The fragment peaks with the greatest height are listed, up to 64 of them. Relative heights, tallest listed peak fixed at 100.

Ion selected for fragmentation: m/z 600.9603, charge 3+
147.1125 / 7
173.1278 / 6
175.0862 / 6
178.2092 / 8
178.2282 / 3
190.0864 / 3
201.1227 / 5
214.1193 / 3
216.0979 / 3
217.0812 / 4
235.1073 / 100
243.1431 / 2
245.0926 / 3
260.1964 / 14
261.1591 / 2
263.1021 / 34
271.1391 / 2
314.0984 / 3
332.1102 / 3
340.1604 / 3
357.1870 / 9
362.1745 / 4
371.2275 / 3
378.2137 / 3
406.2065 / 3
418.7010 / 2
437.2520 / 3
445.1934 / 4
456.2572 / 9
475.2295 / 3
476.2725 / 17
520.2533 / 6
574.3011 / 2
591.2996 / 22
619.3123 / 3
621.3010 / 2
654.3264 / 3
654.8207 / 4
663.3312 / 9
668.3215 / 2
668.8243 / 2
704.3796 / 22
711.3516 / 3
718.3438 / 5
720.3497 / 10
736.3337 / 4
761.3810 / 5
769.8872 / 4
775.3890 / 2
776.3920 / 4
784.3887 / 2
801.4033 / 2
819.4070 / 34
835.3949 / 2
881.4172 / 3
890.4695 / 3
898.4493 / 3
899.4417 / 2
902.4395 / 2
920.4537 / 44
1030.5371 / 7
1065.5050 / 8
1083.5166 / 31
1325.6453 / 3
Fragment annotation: y(1) +K = 147.1125 | y(2) +L = 260.1964 | y(4) +SE = 476.2725 | y(5) +D = 591.2996 | y(6) +L = 704.3796 | y(7) +D = 819.4070 | y(8) +T = 920.4537 | y(9) +Y = 1083.5166 | y(10) +K[+114.0429] = 1325.6453 | y(10)++ = 663.3312 | y(11)++ +N = 720.3497 | y(12)++ +V = 769.8872 | b(2) +DF = 263.1021 | b(3) +V = 362.1745 | b(5) +NK[+114.0429] = 718.3438 | b(6) +Y = 881.4172 | y(3)-H2O = 371.2275 | y(7)-H2O = 801.4033 | y(8)-H2O = 902.4395 | y(9)-H2O = 1065.5050 | y(10)-H2O++ = 654.3264 | y(10)-NH3++ = 654.8207 | y(11)-H2O++ = 711.3516 | y(12)-NH3++ = 761.3810 | b(2)-H2O = 245.0926 | a(2) = 235.1073 | internal-VN = 214.1193 | internal-TD = 217.0812 | internal-DSE-H2O = 314.0984 | internal-DSE = 332.1102 | internal-NK[+114.0429] = 357.1870 | internal-K[+114.0429]Y-CO = 378.2137 | internal-K[+114.0429]Y = 406.2065 | internal-TDLD = 445.1934 | internal-VNK[+114.0429] = 456.2572 | internal-NK[+114.0429]Y = 520.2533 | internal-NK[+114.0429]YT = 621.3010
Possible sequences:
1. DFVNK[+114.0429]YTDLDSELK | firm, 99%
Modified residues: a diglycine remnant of ubiquitin on K5
Precursor mass error: +0.7 ppm
Backbone bonds with an ion: 11 of 13
Observed mass: 1799.859 Da

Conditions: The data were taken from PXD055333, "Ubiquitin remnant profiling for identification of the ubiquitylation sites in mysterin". Sample origin: Homo sapiens. The digestion used trypsin. Instrument: Orbitrap Fusion Lumos (fragmentation by HCD).